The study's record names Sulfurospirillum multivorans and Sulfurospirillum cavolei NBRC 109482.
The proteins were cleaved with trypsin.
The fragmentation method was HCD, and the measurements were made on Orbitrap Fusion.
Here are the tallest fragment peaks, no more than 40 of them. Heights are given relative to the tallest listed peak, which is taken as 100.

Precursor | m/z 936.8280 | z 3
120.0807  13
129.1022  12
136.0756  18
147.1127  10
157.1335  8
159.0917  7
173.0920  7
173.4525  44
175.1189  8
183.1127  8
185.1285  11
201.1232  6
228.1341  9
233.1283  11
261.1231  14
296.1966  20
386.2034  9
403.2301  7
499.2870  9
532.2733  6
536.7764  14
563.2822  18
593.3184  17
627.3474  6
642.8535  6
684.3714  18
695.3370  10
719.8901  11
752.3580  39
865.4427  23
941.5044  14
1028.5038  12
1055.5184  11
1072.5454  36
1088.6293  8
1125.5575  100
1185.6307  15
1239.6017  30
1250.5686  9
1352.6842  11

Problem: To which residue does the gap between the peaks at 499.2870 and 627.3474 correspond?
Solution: Gap of 128.0604 observed, consistent with residue mass 128.0586 for glutamine (Q).

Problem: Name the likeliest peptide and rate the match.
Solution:
1. IASNLQNSLMLVTALNPYIGYENAAK 0.99

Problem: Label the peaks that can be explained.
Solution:
mz,ion
129.1022,y1-H2O
136.0756,immonium Y
147.1127,y1
157.1335,a2
173.0920,internal TA
185.1285,b2
201.1232,y2-NH3
228.1341,internal NL
233.1283,internal PY-CO
261.1231,internal PY
386.2034,b4
403.2301,y4
499.2870,b5
532.2733,y5
563.2822,y10²⁺
627.3474,b6
695.3370,y6
752.3580,y7
865.4427,y8
941.5044,b9
1028.5038,y9
1055.5184,b10-NH3
1072.5454,b10
1125.5575,y10
1185.6307,b11
1239.6017,y11
1352.6842,y12